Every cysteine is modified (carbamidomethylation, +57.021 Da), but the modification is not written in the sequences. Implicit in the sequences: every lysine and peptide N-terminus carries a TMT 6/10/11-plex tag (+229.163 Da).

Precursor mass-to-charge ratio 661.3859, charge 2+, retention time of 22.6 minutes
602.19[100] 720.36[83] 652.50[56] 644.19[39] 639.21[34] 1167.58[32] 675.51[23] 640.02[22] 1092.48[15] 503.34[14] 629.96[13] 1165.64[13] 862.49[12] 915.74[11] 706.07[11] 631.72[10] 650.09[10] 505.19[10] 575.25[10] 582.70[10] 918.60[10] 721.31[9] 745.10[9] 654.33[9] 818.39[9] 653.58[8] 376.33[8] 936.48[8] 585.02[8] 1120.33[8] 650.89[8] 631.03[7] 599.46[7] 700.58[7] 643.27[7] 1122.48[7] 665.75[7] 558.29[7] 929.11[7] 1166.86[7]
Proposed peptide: RTDWTGK (confidence 0.75) / something else (confidence 0.25)
Ion assignments: 602.19 = b3, 720.36 = y4, 652.50 = p-H2O++, 918.60 = y6-H2O or a6, 721.31 = y4 13C, 818.39 = y5-NH3, 376.33 = y1, 936.48 = y6

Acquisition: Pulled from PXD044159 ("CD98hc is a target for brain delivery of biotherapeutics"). Taxon: Homo sapiens. Peptides were generated by digestion with trypsin. Spectra were acquired by CID fragmentation; the instrument was Orbitrap Fusion. Fragments were measured at unit resolution, so match them within 0.5 m/z.